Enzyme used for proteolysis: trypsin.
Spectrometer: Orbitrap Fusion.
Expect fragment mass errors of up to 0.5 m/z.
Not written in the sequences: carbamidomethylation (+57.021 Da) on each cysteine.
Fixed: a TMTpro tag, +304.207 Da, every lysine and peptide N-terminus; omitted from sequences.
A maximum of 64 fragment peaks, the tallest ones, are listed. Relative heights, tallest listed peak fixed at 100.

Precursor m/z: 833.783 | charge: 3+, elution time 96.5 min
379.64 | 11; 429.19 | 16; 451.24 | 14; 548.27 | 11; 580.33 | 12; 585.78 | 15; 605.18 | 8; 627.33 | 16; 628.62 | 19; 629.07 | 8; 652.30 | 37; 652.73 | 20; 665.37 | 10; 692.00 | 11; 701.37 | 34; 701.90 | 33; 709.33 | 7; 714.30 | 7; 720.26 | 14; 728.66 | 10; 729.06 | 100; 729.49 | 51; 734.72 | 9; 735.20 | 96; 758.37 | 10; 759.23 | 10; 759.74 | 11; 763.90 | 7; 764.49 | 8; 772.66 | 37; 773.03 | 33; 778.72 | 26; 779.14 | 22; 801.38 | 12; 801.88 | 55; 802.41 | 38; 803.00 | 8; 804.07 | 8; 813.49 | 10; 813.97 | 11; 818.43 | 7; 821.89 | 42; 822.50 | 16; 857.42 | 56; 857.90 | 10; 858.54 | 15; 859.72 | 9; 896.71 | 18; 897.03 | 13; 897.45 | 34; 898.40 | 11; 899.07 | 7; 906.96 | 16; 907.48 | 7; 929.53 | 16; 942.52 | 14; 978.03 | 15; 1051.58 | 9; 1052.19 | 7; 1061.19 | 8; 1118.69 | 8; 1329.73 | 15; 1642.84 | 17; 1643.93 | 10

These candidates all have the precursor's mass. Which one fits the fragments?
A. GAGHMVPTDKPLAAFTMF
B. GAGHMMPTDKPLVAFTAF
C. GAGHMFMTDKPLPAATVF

The answer is A. Matched fragment ions of the b and y series: 17 for A, 4 for B and 4 for C.

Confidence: confident, 99%
Assigned peaks:
| m/z | ion |
|---|---|
| 379.64 | b5^2+ |
| 429.19 | b6^2+ |
| 585.78 | b9^2+ |
| 605.18 | b12^3+ |
| 627.33 | b4 |
| 652.30 | b14^3+ |
| 665.37 | y9^2+ |
| 701.37 | b15^3+ |
| 735.20 | b16^3+ |
| 758.37 | b5 |
| 764.49 | y11-H2O^2+ |
| 801.88 | b10^2+ |
| 821.89 | y12^2+ |
| 857.42 | b6 |
| 897.45 | y8 |
| 898.40 | y8 isotope |
| 906.96 | b12^2+ |
| 942.52 | b13^2+ |
| 978.03 | b14^2+ |
| 1051.58 | b15^2+ |
| 1329.73 | y9 |
| 1642.84 | y12 |
| 1643.93 | y12 isotope |